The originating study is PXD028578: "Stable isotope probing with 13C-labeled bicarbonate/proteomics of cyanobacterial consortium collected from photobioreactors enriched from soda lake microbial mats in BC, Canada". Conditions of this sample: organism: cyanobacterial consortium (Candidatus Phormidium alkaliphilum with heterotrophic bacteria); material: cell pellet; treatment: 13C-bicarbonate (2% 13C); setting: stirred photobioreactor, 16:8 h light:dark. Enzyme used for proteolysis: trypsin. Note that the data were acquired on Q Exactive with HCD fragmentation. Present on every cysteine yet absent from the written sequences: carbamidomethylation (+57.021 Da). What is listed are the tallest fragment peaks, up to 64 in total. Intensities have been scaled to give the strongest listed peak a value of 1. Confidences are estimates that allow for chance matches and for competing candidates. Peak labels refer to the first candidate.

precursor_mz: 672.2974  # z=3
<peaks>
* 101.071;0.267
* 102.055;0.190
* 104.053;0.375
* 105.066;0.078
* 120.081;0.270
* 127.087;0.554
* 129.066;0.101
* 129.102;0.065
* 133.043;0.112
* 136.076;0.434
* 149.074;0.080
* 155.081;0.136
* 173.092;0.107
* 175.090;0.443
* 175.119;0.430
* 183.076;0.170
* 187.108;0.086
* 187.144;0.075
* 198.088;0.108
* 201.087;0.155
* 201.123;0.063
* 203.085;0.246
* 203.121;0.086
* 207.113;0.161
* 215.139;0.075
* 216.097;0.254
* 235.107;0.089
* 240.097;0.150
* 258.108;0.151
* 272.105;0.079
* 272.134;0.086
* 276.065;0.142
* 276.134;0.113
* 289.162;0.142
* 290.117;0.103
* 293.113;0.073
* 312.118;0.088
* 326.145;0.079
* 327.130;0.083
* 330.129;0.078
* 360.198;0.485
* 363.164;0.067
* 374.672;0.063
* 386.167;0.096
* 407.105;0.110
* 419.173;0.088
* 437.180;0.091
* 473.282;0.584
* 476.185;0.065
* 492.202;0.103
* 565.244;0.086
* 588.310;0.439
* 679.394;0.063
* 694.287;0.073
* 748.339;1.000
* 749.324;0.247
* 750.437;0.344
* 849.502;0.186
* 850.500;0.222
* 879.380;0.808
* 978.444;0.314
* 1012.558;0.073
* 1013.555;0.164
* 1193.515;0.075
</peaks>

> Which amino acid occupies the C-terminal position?
It is arginine (R).

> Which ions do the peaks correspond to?
* 175.12 = y1 +R
* 289.16 = y2 +N
* 360.20 = y3 +A
* 473.28 = y4 +L
* 588.31 = y5 +D
* 748.34 = y6 +C
* 374.67 = y6^2+
* 879.38 = y7 +M
* 978.44 = y8 +V
* 203.09 = b2 +AM
* 290.12 = b3 +S
* 565.24 = b5 +FQ
* 694.29 = b6 +E
* 272.13 = y2-NH3
* 272.11 = b3-H2O
* 419.17 = b4-H2O
* 175.09 = a2
* 198.09 = QS-H2O internal
* 207.11 = SF-CO internal
* 216.10 = QS internal
* 235.11 = SF internal
* 240.10 = QE-H2O internal
* 258.11 = QE internal
* 276.07 = CD internal
* 276.13 = FQ internal
* 363.16 = SFQ internal
* 386.17 = QEQ internal
* 407.11 = MCD internal
* 101.07 = Imm-Q
* 102.06 = Imm-E
* 104.05 = Imm-M
* 120.08 = Imm-F
* 133.04 = Imm-C(cam)

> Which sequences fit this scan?
AMSFQEQSQVMCDLANR
Estimated confidence: near certain

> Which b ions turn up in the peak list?
b2, b3, b5 and b6.